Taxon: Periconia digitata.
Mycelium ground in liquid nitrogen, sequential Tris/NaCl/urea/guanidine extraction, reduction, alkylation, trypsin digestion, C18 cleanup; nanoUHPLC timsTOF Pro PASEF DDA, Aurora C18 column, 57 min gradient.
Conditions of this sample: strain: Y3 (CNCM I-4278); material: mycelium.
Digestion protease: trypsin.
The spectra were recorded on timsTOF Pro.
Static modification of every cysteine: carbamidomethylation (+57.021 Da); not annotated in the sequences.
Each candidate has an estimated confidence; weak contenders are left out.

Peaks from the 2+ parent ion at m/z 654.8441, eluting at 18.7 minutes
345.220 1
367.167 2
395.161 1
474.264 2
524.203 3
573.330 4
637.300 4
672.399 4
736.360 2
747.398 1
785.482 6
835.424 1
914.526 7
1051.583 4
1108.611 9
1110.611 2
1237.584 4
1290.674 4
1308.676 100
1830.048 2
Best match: AEGHELVVEGLR [high, 99%]
Modified residues: none
Formula: C56H93N17O19
Mass error: -7.4 ppm
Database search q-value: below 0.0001
Observed mass: 1307.674 Da
Assigned peaks: 345.220 (y3), 367.167 (a4), 395.161 (b4), 474.264 (y4), 524.203 (b5), 573.330 (y5), 672.399 (y6), 736.360 (b7), 785.482 (y7), 835.424 (b8), 914.526 (y8), 1051.583 (y9), 1108.611 (y10), 1308.676 (precursor)